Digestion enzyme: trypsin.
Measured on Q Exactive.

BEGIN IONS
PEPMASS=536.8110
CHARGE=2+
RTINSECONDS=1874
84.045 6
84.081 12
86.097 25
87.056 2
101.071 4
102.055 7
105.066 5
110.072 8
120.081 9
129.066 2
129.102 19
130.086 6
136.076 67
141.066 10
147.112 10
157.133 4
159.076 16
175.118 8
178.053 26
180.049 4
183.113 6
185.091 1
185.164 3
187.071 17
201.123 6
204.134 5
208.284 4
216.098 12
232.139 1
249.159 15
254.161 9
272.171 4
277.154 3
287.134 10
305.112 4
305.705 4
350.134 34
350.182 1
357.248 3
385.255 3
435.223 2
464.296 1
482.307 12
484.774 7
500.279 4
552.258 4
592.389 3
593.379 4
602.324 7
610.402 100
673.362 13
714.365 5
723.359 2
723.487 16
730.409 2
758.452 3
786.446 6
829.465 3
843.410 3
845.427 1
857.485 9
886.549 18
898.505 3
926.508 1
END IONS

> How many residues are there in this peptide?
9 residues long.

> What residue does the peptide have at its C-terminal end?
K, lysine.

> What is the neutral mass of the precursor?
Neutral mass = 2 × (m/z − 1.00728) = 1071.607 Da.

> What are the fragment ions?
147.112 y1
357.248 y3
610.402 y5
305.705 y5(2+)
723.487 y6
886.549 y7
187.071 b2
350.134 b3
926.508 b8
129.102 y1-18
130.086 y1-17
593.379 y5-17
159.076 a2
249.159 int YI-28
254.161 int PR
277.154 int YI
464.296 int IPRP
84.045 imm(E-18)
84.081 imm(K-17)
86.097 imm(L/I)
102.055 imm(E)
136.076 imm(Y)

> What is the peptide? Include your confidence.
1) GEYIPRPIK, 99%

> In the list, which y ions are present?
y1, y3, y5, y6 and y7.

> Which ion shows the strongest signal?
The identity of the m/z 610.402 peak is y5: the last 5 residues (PRPIK), charge 1+.

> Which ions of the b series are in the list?
b2, b3 and b8.